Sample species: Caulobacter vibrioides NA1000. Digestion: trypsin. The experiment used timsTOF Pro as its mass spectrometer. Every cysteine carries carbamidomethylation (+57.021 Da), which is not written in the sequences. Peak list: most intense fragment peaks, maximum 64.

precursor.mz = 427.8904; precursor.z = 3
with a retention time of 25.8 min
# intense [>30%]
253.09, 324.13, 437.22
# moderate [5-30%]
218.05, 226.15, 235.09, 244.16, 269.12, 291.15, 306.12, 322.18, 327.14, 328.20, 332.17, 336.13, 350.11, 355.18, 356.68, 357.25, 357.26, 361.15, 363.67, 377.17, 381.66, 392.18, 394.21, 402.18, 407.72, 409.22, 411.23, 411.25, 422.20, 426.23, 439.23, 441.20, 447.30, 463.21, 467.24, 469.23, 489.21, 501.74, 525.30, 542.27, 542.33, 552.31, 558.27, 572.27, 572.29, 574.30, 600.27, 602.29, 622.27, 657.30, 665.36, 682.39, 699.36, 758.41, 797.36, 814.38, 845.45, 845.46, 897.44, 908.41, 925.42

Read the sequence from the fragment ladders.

Taking the precursor at m/z 427.8904 with its charge of 3+, we get a neutral mass of 1280.649 Da.

y series, C-terminal end first, starting from the mass of water plus a proton (19.018):
y2 244.16: +225.14 = a gap (could be K + P, in either order)
y3 357.25: +113.09 = L/I
y5 542.33: +185.08 = a gap (could be A + N, or G + Q, in either order)
y(n) 682.39: +140.06 = a gap, left open
y(n) 845.45: +163.06 = Y
End of the y ladder to MH+: 436.21 = a gap, left open

Reading from the N-terminal end, the b series starts at a proton (1.007):
b2 253.09: +252.08 = a gap (could be D + H, in either order)
b3 324.13: +71.04 = A
b4 437.22: +113.09 = L/I
b5 600.27: +163.05 = Y
b6 657.30: +57.03 = G
b(n) 797.36: +140.06 = a gap, left open
b(n) 925.42: +128.06 = Q
From the end of the b ladder to the whole peptide (MH+, less water): 338.23 = a gap, left open

Given the precursor mass, the b ion at 657.30 and the y ion at 542.33 break bonds that are 83.03 apart: T(-18.01)
Given the precursor mass, the b ion at 797.36 and the y ion at 542.33 break bonds that are 57.03 apart: G

Combined: {252.08}ALYGT[Dehydrated]GQL{225.14}. These steps give only the mass of each gap. L is written for L/I.

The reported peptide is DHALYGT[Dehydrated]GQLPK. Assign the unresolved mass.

252.08 Da is DH, whose residues add up to 252.086.
225.14 Da is PK, whose residues add up to 225.148.
The peptide's calculated mass is 1280.651 Da.

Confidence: high
Interpreted peaks:
y2 244.16
y3 357.25
y5 542.33
y7 682.39
y8 845.45
b2 253.09
b3 324.13
b4 437.22
b5 600.27
b6 657.30
b8 797.36
b9 925.42
b9^2 463.21
y5-NH3 525.30
y7-NH3 665.36
b2-H2O 235.09
b3-H2O 306.12
a4 409.22
internal T[Dehydrated]GQ 269.12